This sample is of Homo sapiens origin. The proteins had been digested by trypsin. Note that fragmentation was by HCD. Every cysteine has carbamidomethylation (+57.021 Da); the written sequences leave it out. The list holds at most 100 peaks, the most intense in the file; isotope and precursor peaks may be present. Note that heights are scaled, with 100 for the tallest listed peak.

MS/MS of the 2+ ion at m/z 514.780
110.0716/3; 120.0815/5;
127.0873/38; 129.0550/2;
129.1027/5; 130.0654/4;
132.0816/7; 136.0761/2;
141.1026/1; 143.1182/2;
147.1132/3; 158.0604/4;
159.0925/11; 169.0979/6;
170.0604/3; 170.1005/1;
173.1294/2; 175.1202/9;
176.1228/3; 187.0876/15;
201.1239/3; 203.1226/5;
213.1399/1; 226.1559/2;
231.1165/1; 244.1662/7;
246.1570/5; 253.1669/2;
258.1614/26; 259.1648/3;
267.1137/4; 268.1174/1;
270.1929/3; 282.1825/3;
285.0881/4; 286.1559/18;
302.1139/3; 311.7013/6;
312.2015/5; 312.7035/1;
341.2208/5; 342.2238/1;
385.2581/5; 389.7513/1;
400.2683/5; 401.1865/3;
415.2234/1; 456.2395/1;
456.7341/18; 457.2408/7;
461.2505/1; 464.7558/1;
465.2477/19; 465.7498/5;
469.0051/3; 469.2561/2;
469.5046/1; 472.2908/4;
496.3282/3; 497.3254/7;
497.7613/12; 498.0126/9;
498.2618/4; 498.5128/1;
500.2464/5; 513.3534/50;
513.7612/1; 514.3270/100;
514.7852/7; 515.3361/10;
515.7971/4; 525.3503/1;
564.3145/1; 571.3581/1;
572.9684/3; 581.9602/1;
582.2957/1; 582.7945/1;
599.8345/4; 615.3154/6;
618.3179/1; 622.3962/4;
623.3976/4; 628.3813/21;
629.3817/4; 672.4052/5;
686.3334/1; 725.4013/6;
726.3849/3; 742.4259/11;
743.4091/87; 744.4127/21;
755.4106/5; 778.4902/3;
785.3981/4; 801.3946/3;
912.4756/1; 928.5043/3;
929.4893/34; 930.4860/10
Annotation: 129.1027 y1-H2O | 147.1132 y1 | 159.0925 W immonium | 226.1559 y2-H2O | 244.1662 y2 | 258.1614 a2 | 259.1648 a2 isotope | 270.1929 int(LR) | 286.1559 b2 | 302.1139 int(WN(deam)) | 400.2683 y3 | 401.1865 b3 | 456.2395 y7-H2O++ | 456.7341 y7-NH3++ | 465.2477 y7++ | 465.7498 y7++ isotope | 496.3282 y4-NH3 | 500.2464 int(N(deam)DLR) | 514.7852 parent++ | 628.3813 y5 | 629.3817 y5 isotope | 725.4013 y6-H2O | 726.3849 y6-NH3 | 743.4091 y6 | 744.4127 y6 isotope | 785.3981 b6 | 929.4893 y7 | 930.4860 y7 isotope
Leading candidate: VWN(deam)DLRPK
Probability correct: 0.90
PTMs: deamidation on N3 | Elemental formula: C47H73N13O13 | Explained intensity: 43% | Protein match: Sorting nexin-8 (SNX8, Q9Y5X2) | Protein positions: 432-439 | Species: Homo sapiens | Measured neutral mass: 1027.545 Da | Residues whose order the peaks leave open: D4-L5